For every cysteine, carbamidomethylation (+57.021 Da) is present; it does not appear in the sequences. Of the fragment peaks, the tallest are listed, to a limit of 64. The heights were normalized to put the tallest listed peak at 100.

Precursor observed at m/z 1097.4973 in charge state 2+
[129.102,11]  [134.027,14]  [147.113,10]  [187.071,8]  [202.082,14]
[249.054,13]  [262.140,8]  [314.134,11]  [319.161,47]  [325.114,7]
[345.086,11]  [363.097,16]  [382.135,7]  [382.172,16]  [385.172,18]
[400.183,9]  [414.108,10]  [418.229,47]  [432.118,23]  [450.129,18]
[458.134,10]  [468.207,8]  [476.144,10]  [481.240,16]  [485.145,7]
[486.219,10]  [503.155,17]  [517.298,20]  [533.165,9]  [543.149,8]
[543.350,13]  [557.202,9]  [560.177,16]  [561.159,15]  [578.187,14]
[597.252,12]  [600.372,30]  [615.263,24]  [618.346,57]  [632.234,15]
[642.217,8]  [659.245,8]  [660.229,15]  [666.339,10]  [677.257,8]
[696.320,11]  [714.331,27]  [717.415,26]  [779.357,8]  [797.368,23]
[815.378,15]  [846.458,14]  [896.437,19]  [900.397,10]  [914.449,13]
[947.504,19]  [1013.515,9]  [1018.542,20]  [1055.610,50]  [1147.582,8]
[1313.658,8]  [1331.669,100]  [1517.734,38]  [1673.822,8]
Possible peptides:
1. CSN(deam)SAGVGEPSEATEVTVVGDK (99%)
PTMs: deamidation on N3 | Elemental formula: C88H144N24O39S | Error: +2.6 ppm | Protein's organism: Homo sapiens | Neutral mass: 2192.980 Da
Peaks accounted for:
y1	147.113
y2	262.140
y3	319.161
y4	418.229
y5	517.298
y6	618.346
y7	717.415
y8	846.458
y9	947.504
y10	1018.542
y11	1147.582
y13	1331.669
y13²⁺	666.339
y15	1517.734
y17	1673.822
b3	363.097
b4	450.129
b6	578.187
b7	677.257
y1-H2O	129.102
y13-H2O	1313.658
b3-H2O	345.086
b4-H2O	432.118
b5-H2O	503.155
b6-H2O	560.177
b6-NH3	561.159
b7-H2O	659.245
b7-NH3	660.229
int GE	187.071
int EPS	314.134
int PSEA	385.172
int PSEAT	486.219
int PSEATE	615.263

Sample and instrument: Organism: Homo sapiens. Conditions of this sample: clinical group: histologically normal; time: adult; material: heart; extract: basic reversed-phase peptide fractionation; method: basic reversed-phase fractionation, LTQ Orbitrap Velos; fraction: 01. Enzyme: trypsin. Which fragmentation method? HCD.